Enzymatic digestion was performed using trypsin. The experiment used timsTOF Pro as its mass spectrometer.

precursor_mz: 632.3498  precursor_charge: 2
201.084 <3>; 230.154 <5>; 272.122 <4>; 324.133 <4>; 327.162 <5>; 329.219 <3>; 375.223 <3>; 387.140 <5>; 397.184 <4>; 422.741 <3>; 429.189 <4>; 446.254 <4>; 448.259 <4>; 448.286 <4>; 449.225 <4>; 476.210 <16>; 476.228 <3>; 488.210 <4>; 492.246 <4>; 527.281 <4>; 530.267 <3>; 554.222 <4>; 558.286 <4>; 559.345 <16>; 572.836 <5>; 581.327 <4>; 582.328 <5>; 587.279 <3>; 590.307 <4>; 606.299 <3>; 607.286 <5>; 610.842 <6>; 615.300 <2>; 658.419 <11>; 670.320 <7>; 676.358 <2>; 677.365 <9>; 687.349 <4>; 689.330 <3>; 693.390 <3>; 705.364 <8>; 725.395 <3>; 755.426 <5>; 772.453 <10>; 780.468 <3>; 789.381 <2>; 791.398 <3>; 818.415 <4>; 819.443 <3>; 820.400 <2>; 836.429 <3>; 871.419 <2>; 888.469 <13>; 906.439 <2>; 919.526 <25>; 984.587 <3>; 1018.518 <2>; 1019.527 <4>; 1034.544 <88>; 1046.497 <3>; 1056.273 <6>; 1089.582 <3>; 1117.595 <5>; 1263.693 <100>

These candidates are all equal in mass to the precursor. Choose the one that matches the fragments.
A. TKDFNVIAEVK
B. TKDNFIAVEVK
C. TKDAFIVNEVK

A, TKDFNVIAEVK.

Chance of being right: 99%
Fragment annotation:
ion	m/z
precursor	1263.693
y9	1034.544
y8	919.526
y5	559.345
y6	658.419
y7	772.453
a6	677.365
b6	705.364
b3-H2O	327.162
b10	1117.595
b2	230.154
y7-NH3	755.426
y4	446.254
b4	492.246
b6-H2O	687.349
b5	606.299
y3	375.223
b9	1018.518